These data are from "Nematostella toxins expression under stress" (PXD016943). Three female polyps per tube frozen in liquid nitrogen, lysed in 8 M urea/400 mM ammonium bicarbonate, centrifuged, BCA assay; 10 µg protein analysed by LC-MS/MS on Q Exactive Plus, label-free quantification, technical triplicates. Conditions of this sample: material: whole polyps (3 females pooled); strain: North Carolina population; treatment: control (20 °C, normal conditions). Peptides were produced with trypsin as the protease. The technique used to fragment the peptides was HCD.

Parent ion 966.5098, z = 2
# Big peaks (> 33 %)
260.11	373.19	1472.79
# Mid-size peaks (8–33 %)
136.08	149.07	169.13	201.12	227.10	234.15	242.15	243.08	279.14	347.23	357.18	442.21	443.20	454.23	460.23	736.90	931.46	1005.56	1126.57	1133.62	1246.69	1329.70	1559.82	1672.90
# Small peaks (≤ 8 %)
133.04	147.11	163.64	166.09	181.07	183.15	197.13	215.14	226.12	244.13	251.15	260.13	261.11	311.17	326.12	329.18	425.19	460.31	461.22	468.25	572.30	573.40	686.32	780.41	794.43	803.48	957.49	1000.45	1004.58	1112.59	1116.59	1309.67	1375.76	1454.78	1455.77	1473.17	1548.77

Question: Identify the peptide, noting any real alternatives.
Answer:
- MQLSPELQSDTELILSK | confident

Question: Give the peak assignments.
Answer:
  147.11 y1
  201.12 internal LS
  227.10 internal PE
  234.15 y2
  242.15 internal QL
  243.08 b2-NH3
  260.11 b2
  311.17 internal QLS-H2O
  329.18 internal QLS
  347.23 y3
  373.19 b3
  442.21 b4-H2O
  443.20 b4-NH3
  460.23 b4
  460.31 y4
  468.25 internal PELQ
  573.40 y5
  686.32 b6
  736.90 y13²⁺
  780.41 y14²⁺
  803.48 y7
  957.49 precursor-H2O²⁺
  1005.56 y9
  1116.59 y10-NH3
  1133.62 y10
  1246.69 y11
  1375.76 y12
  1454.78 y13-H2O
  1455.77 y13-NH3
  1472.79 y13
  1559.82 y14
  1672.90 y15